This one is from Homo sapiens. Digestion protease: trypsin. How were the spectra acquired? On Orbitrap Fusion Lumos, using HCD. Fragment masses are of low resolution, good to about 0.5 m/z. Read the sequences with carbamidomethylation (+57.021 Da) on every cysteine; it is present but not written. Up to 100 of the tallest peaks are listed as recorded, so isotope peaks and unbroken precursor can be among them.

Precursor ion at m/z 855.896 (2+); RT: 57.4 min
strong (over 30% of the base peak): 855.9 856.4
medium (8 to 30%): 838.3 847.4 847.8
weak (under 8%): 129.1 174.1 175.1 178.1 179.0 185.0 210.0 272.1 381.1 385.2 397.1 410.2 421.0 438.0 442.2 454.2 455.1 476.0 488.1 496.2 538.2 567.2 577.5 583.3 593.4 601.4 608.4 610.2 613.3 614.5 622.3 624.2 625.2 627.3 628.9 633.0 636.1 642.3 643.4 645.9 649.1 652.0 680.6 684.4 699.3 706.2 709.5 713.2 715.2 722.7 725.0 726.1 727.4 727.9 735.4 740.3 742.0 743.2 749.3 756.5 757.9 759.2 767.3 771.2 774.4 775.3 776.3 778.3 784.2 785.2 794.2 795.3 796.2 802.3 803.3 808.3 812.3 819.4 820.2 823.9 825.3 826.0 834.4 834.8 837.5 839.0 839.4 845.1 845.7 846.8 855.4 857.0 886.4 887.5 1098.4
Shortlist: unidentified
Measured neutral mass: 1709.777 Da